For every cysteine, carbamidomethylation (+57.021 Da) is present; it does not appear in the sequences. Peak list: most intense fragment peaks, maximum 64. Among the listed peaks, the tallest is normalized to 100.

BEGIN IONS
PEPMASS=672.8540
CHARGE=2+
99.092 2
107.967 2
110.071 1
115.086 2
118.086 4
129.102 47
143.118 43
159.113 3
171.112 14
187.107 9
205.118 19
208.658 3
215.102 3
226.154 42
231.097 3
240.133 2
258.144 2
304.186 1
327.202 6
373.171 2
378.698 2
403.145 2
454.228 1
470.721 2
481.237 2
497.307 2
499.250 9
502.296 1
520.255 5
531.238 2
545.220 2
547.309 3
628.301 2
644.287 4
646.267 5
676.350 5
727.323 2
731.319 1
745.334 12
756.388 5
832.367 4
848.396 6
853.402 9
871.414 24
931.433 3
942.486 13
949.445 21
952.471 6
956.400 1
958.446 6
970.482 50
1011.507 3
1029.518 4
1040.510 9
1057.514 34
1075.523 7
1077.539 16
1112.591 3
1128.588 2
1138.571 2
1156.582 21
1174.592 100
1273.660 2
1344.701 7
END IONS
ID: AVPKTGDEKDVSV
Probability: 99%
Elemental formula: C57H97N15O22; Theoretical neutral mass: 1343.6933 Da; Precursor mass error: +0.1 ppm; Backbone bonds with an ion: 10 of 12; Observed mass: 1343.693 Da
Marked peaks: 1174.592 = y11; 143.118 = a2; 226.154 = int. PK; 949.445 = y9; 1156.582 = y11-18; 205.118 = y2; 1077.539 = y10; 171.112 = b2; 187.107 = y2-18; 499.250 = int. PKTGD; 1344.701 = parent; 327.202 = int. PKT; 848.396 = y8; 676.350 = y6; 118.086 = y1; 547.309 = y5; 931.433 = y9-18; 215.102 = int. DV; 258.144 = int. EK; 403.145 = int. TGDE; 240.133 = int. EK-18; 497.307 = b5; 1273.660 = y12; 373.171 = int. DEK; 304.186 = y3

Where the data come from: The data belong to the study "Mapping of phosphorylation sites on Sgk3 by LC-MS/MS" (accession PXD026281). Species of origin: Homo sapiens. Sample details: strain: HEK 293T cells (expression host); material: purified recombinant Sgk3 protein; extract: GluC digest. Protease used: Glu-C. Spectrometer: Q Exactive. Processing: isotope clusters collapsed and converted to charge 1; other peaks left as measured.